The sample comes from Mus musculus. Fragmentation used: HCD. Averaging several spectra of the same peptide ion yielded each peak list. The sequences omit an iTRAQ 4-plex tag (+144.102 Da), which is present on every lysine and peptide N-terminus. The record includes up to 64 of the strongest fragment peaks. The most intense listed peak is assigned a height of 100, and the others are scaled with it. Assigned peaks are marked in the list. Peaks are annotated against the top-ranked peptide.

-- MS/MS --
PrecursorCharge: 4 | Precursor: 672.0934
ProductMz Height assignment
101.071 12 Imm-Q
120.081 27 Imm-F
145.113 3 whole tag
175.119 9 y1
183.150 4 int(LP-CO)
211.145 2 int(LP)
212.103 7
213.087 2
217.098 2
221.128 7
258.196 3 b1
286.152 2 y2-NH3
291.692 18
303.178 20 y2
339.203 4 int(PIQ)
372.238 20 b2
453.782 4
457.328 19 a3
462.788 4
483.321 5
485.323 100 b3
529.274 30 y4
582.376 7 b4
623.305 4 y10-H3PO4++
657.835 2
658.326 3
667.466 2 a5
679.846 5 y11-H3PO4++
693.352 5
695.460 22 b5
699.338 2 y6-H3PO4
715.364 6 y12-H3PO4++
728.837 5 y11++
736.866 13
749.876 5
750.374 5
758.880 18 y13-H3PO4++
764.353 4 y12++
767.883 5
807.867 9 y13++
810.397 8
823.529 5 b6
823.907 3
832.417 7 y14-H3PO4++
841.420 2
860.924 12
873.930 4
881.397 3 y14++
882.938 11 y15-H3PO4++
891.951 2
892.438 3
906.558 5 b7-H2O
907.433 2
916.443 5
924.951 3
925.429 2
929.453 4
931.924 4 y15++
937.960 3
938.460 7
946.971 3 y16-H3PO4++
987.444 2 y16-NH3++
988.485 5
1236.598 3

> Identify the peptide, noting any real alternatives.
INLPIQTFSALNFRETS[Phospho]PEQR - 90% / INLPIQTFSALNFRET[Phospho]SPEQR - 10%

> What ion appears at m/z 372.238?
You are looking at b2 at m/z 372.238, which corresponds to the first 2 residues (IN), charge 1+.

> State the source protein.
Desmin (Des, P31001), residues 415 to 435.

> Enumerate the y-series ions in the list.
y1, y2, y4, y11, y12, y13, y14 and y15.

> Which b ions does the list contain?
b1, b2, b3, b4, b5 and b6.